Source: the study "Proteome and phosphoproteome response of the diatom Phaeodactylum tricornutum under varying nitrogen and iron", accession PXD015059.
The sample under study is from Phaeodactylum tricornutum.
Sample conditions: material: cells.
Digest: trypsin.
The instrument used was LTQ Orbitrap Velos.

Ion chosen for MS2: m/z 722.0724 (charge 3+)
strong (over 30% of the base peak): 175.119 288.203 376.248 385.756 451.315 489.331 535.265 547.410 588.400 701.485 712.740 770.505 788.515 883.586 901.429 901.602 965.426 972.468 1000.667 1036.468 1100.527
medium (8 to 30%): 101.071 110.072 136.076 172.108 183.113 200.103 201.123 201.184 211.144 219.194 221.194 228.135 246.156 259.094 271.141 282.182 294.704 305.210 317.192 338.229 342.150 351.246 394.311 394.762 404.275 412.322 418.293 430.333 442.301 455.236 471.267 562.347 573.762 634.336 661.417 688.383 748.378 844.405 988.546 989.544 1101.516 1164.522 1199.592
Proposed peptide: [+304.2054]-AIVLSLVQAGC[+57.0215]NVAM[+15.9949]AAR, 99%
Formula: C85[13C]7H162N27[15N]O27S2
Theoretical neutral mass: 2163.1811 Da
Precursor mass error: +6.6 ppm
Share of listed intensity explained: 60%
Bond coverage: 15 of 17
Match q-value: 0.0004
Source protein: Carrier domain-containing protein (PTTT1_LOCUS24801, A0A8J9S718)
Position in protein: 1137-1154
Stretches of unproven order: G10-C11, A14-M15
Ions assigned:
- 101.071: Imm-Q
- 172.108: int(QA-28)
- 175.119: y1
- 183.113: int(LS-18)
- 200.103: int(QA)
- 201.123: int(LS)
- 228.135: int(VQ)
- 246.156: y2
- 305.210: tag ion
- 317.192: y3
- 376.248: b1
- 471.267: y5-64
- 489.331: b2
- 535.265: y5
- 588.400: b3
- 634.336: y6
- 701.485: b4
- 748.378: y7
- 770.505: b5-18
- 788.515: b5
- 844.405: y8-64
- 883.586: b6-18
- 901.429: y9-64
- 901.602: b6
- 965.426: y9
- 972.468: y10-64
- 1000.667: b7
- 1036.468: y10
- 1100.527: y11-64
- 1164.522: y11
- 1199.592: y12-64